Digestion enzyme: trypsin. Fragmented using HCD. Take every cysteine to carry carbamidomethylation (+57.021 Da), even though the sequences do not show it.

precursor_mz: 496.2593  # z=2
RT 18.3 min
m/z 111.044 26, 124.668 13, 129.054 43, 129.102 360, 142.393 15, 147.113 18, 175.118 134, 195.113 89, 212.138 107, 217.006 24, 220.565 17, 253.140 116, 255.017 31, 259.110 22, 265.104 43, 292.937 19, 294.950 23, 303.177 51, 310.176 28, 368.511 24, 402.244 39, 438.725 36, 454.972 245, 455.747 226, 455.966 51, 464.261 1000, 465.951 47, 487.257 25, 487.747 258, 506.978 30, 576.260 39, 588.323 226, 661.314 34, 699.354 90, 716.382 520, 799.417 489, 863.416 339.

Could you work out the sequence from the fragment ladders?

The uncharged mass of the precursor at m/z 496.2593 (2+) is 990.504 Da.

y series (read from the C-terminus; start 19.018, water plus a proton):
y1 175.118: +156.100 = R
y2 303.177: +128.059 = Q
y3 402.244: +99.067 = V
y4 588.323: +186.079 = W
y5 716.382: +128.059 = Q
y6 863.416: +147.034 = M(+15.99)
From the last y ion up to MH+: 128.10 = K

The peptide matched here is KM(ox)QWVQR; its mass is calculated as 990.507 Da.

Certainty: 99%
Explained peaks: 175.118 [y1] | 212.138 [b2-CH4SO] | 259.110 [b2-NH3] | 303.177 [y2] | 402.244 [y3] | 464.261 [prec-CH4SO^2+] | 487.257 [prec-H2O^2+] | 487.747 [prec-NH3^2+] | 588.323 [y4] | 699.354 [y5-NH3] | 716.382 [y5] | 799.417 [y6-CH4SO] | 863.416 [y6]